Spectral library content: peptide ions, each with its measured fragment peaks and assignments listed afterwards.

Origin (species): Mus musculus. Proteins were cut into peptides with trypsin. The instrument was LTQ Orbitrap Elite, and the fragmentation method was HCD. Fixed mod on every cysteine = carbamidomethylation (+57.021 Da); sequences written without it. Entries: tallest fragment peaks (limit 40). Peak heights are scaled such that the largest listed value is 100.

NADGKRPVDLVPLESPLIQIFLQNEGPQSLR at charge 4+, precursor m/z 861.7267
120.0805	28	imm F
175.1189	20	y1
178.2769	16	?
178.2974	14	?
211.1437	15	int. PL
242.1500	21	int. IQ
288.2035	15	y2
340.1877	12	int. PLE
375.2355	20	y3
427.2202	14	int. PLES
452.2879	13	int. PLIQ
525.2833	14	?
583.3208	31	b11++
600.3470	24	y5
639.0263	21	b18+++
657.3693	69	y6
680.6212	19	?
752.9112	22	b14++
786.4123	29	y7
787.4196	45	b15-H2O++
796.4252	49	b15++
878.4953	13	y15++
900.4547	61	y8
901.4884	100	b17++
958.0372	26	b18++
1011.4772	18	y9-NH3
1012.4562	11	?
1013.5292	12	?
1019.9386	12	?
1020.4250	35	?
1022.0662	49	b19++
1028.5127	51	y9
1078.6001	21	b20++
1141.5962	37	y10
1152.1456	12	b21++
1152.6255	14	?
1165.6333	45	b11
1272.6603	11	?
1288.6664	50	y11
1401.7466	16	y12
Posterior probability: 90%

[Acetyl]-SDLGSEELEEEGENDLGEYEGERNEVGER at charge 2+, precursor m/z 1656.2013
175.1188	20	y1
178.2849	39	?
184.0155	35	?
184.0365	10	?
184.0714	41	?
184.0921	12	?
184.1283	6	?
184.1456	4	?
361.1823	6	y3
415.1829	10	b4
460.2508	18	y4
502.2163	6	b5
589.2946	4	y5
613.2433	6	b6-H2O
631.2589	5	b6
703.3428	5	y6
760.3023	8	b7
818.8806	70	y14++
859.4348	7	y7
873.3880	7	b8
876.3901	5	y15++
933.4141	16	y16++
1026.4467	43	y18++
1028.4708	4	y9-NH3
1045.4921	16	y9
1090.9641	21	y19++
1146.5024	4	y20-H2O++
1155.4895	19	y20++
1276.5465	17	y22++
1337.6027	5	y11
1341.0698	13	y23++
1477.6171	5	y26++
1506.6393	6	y13-NH3
1525.6431	12	y27-NH3++
1526.1060	4	?
1534.1610	100	y27++
1591.6842	6	y28++
1636.7432	15	y14
1638.2062	6	?
1647.1869	40	p-H2O++
Posterior probability: 99%

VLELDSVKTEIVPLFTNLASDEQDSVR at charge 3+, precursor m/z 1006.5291
120.0802	40	imm F
129.1015	40	?
165.1015	15	?
175.1180	28	y1
178.2748	18	?
178.2947	36	?
183.1481	27	int. PL-CO
185.1637	22	a2
211.1431	38	int. PL
213.1590	22	b2
342.2012	23	b3
358.2104	29	int. PLF
361.2163	32	y3
400.2262	17	?
441.2457	26	?
476.2453	17	y4
571.3416	32	?
573.2985	19	int. PLFTN
686.3793	25	int. PLFTNL
733.3389	47	y6
738.3960	23	b7-H2O
756.4094	16	b7
846.9043	22	?
848.3659	33	y7
935.3993	100	y8
948.4633	19	?
997.5124	21	?
997.9921	18	?
1096.5663	17	b10-H2O
1114.5825	39	b10
1119.5148	36	y10
1122.5876	16	y20-H2O++
1160.6069	15	?
1227.6603	33	b11
1233.5601	30	y11
1326.7333	76	b12
1334.6050	36	y12
1358.7030	17	?
1481.6803	19	y13
1691.8011	30	y15
Posterior probability: 99%

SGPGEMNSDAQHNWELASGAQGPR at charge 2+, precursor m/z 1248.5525
138.7791	12	?
178.2767	37	?
178.2970	29	?
272.1714	13	y2
284.1240	15	int. PGE
329.1929	27	y3
410.1667	12	b5-H2O
428.1766	12	b5
457.2516	13	y4
585.3087	19	y6
672.3394	48	y7
743.3771	51	y8
856.4620	53	y9
875.3132	16	b9
969.4417	16	y18++
985.5046	42	y10
1014.5063	12	?
1034.9613	15	y19++
1168.0178	15	y22-NH3++
1168.5044	16	?
1171.5795	51	y11
1176.5206	37	y22++
1177.0217	59	y22++ isotope
1205.5374	15	?
1211.4650	21	b12
1231.0305	17	?
1231.5377	29	?
1232.5164	12	?
1239.5507	19	p-H2O++
1240.0415	100	p-NH3++
1285.6226	71	y12
1325.5171	21	b13
1422.6819	82	y13
1550.7505	19	y14
1551.7491	24	y14 isotope
1621.7770	30	y15
1641.6366	14	?
1736.7456	13	?
1737.7708	13	?
1824.7896	14	?
Posterior probability: 99%

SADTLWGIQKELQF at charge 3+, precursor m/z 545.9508
120.0809	95	imm F
129.1024	55	?
130.0653	16	?
131.0816	43	a2
136.0758	23	?
143.1182	18	?
157.1338	18	?
159.0766	31	b2
159.0919	56	imm W
166.0865	100	y1
175.1192	29	?
178.2965	15	?
201.1239	14	?
212.1034	18	?
217.0825	13	int. DT
240.1349	17	?
242.1507	13	int. IQ
244.1665	20	?
274.1053	14	b3
276.1354	16	y2-H2O
277.1197	20	y2-NH3
312.1573	13	?
357.1439	20	b4-H2O
375.1528	19	b4
470.2260	23	b5-H2O
486.3073	17	?
488.2393	22	b5
527.2518	14	?
528.2849	19	?
537.3473	46	?
647.3427	17	y5-NH3
664.3690	23	y5
674.3207	15	b6
713.3336	16	b7-H2O
731.3418	30	b7
775.4045	27	y6-NH3
792.4288	30	y6
797.4497	14	?
962.5320	15	y8
1229.6215	18	b11
Posterior probability: 99%

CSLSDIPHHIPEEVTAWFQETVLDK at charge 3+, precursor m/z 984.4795
133.0430	21	a1
157.0607	21	?
159.0915	28	imm W
178.2808	51	?
220.0748	40	a2
230.0595	23	b2-H2O
248.0700	66	b2
262.1398	30	y2
343.1436	59	b3-H2O
356.1459	55	int. PEE
361.1544	41	b3
372.1783	37	int. PHH
375.2247	40	y3
416.2046	28	?
455.2122	23	int. PEEV
474.2927	24	y4
485.2618	52	int. IPHH
524.2385	21	b9++
563.2126	46	b5
575.3395	35	y5
676.2977	23	b6
704.3817	32	y6
758.3488	56	b13++
800.4042	33	?
807.8817	24	b14++
832.4404	49	y7
840.4010	23	?
849.4008	40	b15-H2O++
884.9171	26	b16-H2O++
885.4241	31	b16-H2O++ isotope
893.9211	21	b16++
979.5062	100	y8
1047.4664	45	b9
1138.5640	38	y19++
1160.5494	81	b10
1165.5873	98	y9
1236.6243	52	y10
1296.1417	26	y22++
1337.6678	71	y11
1791.8691	50	y15
Posterior probability: 99%